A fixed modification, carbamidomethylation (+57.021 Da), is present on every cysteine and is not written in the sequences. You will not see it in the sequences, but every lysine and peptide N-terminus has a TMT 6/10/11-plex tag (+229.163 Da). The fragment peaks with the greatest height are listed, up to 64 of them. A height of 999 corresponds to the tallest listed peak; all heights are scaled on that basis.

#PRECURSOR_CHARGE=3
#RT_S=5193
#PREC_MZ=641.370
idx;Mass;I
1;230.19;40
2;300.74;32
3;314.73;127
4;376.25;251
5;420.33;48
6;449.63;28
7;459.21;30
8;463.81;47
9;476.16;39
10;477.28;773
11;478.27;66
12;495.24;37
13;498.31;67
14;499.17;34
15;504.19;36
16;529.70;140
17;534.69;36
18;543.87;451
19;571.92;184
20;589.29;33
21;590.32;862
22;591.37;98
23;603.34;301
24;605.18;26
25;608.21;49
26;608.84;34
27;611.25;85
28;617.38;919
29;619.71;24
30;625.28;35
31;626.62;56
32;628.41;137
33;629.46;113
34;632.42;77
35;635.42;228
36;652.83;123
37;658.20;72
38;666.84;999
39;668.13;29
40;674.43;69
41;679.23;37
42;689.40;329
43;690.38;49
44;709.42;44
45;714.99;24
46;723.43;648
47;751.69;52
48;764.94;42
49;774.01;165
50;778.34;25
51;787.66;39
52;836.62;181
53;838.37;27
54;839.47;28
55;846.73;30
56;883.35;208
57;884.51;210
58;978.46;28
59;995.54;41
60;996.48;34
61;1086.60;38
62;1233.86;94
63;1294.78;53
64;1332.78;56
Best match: RLEPNSCFVLTK
Probability correct: 99%
PTMs: only the fixed ones; Molecular formula: C80[13C]8H146N20[15N]2O23S; Intensity explained: 72%; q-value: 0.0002; Protein: Acetyltransferase (PAPYR_2713, A0ABQ8URC8); Location: 161-172
Assigned peaks:
b3^2+	314.73
y1	376.25
b5^2+	420.33
y2-H2O	459.21
b6^2+	463.81
y2	477.28
y2 M+1	478.27
b7^2+	543.87
y3	590.32
y3 M+1	591.37
b3-NH3	611.25
b8^2+	617.38
b3	628.41
prec-H2O^3+	635.42
b9^2+	666.84
y4	689.40
y4 M+1	690.38
b10^2+	723.43
b11^2+	774.01
y5	836.62
b5	839.47
b7	1086.60
y9	1294.78
b9	1332.78

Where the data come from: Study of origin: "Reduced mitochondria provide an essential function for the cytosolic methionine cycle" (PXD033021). Sample from Paratrimastix pyriformis. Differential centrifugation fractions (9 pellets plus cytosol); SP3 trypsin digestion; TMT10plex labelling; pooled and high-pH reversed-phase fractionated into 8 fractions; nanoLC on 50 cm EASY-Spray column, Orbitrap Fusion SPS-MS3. Conditions of this sample: material: cells; tmt channels: differential centrifugation subcellular fractions (LOPIT). Digestion was done with trypsin. The mass spectrometer used was Orbitrap Fusion, with CID as the fragmentation method. Fragment tolerance: 0.5 m/z.